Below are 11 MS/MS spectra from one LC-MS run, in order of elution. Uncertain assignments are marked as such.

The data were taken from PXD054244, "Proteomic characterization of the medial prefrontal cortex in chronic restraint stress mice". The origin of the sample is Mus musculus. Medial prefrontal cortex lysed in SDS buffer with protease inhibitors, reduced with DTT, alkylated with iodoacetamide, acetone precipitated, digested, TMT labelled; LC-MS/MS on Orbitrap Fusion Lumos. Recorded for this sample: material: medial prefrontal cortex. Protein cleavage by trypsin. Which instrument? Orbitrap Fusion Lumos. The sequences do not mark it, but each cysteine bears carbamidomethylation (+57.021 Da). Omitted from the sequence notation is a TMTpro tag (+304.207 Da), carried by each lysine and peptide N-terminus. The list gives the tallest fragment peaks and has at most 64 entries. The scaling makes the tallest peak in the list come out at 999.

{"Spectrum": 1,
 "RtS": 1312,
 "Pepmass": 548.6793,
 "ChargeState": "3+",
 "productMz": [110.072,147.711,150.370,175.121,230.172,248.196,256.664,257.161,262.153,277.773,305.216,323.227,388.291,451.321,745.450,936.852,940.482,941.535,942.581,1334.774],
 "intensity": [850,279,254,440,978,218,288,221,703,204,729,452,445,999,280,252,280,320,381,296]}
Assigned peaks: nothing assigned
Plausible peptides: not identified

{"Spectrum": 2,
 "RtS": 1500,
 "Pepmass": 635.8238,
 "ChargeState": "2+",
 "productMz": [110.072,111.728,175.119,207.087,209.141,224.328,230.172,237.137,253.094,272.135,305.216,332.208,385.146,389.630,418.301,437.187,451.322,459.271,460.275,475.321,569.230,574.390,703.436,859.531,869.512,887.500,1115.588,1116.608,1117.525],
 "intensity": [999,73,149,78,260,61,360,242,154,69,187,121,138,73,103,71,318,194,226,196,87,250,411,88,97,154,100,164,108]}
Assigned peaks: nothing assigned
Plausible peptides: unidentified

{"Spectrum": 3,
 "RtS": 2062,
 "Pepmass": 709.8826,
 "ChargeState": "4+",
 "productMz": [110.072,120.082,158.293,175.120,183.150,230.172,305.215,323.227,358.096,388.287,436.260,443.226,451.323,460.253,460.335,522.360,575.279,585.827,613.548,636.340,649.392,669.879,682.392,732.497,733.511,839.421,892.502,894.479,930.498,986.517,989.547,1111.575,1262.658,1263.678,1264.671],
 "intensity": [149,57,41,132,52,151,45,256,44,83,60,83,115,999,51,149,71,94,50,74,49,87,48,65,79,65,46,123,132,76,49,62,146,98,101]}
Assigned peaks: nothing assigned
Plausible peptides: no peptide assigned

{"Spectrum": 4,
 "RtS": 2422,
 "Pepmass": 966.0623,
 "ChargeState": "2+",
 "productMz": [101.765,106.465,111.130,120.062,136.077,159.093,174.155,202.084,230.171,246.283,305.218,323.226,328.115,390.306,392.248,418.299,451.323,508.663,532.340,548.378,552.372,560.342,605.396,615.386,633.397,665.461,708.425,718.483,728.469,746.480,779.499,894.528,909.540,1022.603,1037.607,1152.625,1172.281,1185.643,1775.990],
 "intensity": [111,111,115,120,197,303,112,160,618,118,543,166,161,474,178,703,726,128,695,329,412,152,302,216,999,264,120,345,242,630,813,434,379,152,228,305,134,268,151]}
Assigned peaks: y1 = 451.323, y7 = 1185.643, b1 = 418.299, b3 = 633.397, b4 = 746.480, b5 = 909.540, b3-H2O = 615.386, b4-H2O = 728.469, a1 = 390.306, a3 = 605.396, a4 = 718.483, imm Y = 136.077, cleaved tag = 305.218
Plausible peptides:
  LQSIYIEEAEK | 0.70

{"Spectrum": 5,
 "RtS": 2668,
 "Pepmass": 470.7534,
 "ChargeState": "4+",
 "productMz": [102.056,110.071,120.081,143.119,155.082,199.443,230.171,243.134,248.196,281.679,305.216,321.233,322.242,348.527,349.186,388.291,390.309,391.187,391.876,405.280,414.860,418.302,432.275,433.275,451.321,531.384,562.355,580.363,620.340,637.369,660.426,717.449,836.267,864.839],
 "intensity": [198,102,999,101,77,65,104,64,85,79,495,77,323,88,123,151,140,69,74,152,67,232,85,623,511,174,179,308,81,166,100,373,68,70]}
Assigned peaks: nothing assigned
Plausible peptides: unidentified

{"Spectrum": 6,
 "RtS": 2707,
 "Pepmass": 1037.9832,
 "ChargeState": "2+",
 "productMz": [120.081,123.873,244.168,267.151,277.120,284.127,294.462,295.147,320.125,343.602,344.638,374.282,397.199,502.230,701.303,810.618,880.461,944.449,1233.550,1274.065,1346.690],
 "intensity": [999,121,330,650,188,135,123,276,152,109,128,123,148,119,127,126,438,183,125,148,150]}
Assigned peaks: nothing assigned
Plausible peptides: unidentified

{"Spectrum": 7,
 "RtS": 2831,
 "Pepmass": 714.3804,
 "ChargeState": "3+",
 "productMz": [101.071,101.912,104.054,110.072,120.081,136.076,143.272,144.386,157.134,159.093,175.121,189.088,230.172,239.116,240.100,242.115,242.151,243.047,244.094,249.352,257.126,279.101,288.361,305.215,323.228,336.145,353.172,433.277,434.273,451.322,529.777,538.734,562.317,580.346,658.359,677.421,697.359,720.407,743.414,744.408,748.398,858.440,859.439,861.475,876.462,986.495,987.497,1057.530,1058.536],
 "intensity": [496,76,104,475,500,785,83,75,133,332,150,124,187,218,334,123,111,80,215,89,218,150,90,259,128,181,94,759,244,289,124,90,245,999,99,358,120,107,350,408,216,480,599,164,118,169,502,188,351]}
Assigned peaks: y1 = 175.121, b1 = 433.277, b2 = 580.346, b3 = 743.414, b4 = 858.440, b5 = 987.497, imm Q = 101.071, imm H = 110.072, imm F = 120.081, imm Y = 136.076, imm W = 159.093, cleaved tag = 305.215
Plausible peptides:
  QFYDEHWSKHR | 0.65

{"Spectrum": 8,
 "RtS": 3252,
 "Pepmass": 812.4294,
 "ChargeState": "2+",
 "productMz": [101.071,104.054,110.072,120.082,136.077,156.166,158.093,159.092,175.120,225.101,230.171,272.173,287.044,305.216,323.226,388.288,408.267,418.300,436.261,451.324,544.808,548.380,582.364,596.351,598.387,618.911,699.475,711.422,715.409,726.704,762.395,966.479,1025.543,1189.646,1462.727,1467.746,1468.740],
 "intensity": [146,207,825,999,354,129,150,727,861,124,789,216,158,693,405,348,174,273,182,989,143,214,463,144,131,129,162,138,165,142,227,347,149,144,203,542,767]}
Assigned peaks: y1 = 175.120, y7 = 715.409, y9 = 1025.543, b1 = 436.261, b3 = 762.395, b5 = 966.479, y1-NH3 = 158.093, a1 = 408.267, imm M = 104.054, imm F = 120.082, imm Y = 136.077, cleaved tag = 305.216
Plausible peptides:
  MYYFGIAALDR | 0.75

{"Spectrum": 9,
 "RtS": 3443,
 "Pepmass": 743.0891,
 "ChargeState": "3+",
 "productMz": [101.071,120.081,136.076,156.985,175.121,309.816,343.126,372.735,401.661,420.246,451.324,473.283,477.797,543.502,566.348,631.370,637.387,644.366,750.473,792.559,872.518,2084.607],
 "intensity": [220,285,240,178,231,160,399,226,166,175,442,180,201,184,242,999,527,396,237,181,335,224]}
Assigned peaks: nothing assigned
Plausible peptides: none found

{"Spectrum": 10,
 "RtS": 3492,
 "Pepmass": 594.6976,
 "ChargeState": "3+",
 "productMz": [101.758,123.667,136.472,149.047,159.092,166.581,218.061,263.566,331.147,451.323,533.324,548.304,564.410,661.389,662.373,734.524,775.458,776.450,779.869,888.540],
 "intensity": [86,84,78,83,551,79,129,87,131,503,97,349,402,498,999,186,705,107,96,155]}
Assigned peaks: y1 = 451.323, y2 = 564.410, b2 = 533.324, b3 = 662.373, b4 = 775.458, b5 = 888.540, internal-CG = 218.061, internal-ICG = 331.147
Plausible peptides:
  VEEIICGLIK | 0.95
PTMs: only the fixed ones | Molecular formula: C68[13C]14H142N14[15N]4O22S

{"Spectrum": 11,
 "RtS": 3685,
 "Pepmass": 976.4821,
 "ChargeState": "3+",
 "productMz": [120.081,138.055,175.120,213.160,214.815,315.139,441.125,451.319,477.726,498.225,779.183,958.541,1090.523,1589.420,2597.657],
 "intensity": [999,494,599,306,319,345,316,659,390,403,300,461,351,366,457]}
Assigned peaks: nothing assigned
Plausible peptides: no confident match